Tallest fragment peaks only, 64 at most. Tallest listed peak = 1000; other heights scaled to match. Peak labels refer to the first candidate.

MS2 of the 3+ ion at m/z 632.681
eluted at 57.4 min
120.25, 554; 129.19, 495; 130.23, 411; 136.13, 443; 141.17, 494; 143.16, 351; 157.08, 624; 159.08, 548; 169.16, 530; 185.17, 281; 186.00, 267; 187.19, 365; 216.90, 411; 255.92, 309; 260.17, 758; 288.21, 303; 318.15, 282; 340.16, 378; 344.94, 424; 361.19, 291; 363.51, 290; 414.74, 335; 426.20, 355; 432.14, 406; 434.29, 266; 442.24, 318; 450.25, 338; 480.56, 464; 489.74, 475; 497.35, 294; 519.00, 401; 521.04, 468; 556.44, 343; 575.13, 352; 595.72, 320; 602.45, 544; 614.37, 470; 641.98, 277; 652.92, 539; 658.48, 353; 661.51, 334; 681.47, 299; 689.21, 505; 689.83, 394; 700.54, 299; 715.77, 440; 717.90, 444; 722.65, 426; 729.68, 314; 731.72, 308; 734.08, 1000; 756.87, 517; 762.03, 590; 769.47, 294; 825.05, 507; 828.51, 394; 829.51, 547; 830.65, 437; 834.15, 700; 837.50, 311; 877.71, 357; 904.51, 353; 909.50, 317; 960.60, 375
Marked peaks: y2 = 260.17, y8 = 960.60, y11²⁺ = 641.98, y13²⁺ = 734.08, y14²⁺ = 769.47, y15²⁺ = 834.15, y16²⁺ = 877.71, b1 = 143.16, b6 = 614.37, Y immonium = 136.13
Top hit: (+43.01)-VSEAPSHGKPVLLYDLK, 0.80
Neutral mass: 1895.021 Da

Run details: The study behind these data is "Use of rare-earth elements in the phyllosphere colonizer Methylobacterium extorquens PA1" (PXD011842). Sample source (organism): Methylorubrum extorquens PA1. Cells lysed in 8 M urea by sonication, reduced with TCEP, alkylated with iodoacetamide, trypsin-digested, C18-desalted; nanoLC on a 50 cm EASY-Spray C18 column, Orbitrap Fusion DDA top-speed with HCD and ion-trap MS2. Sample details: strain: PA1; material: bacterial cells. Enzymatic digestion was performed using trypsin. Instrument and fragmentation method: Orbitrap Fusion, HCD. Fragment masses are of low resolution, good to about 0.5 m/z.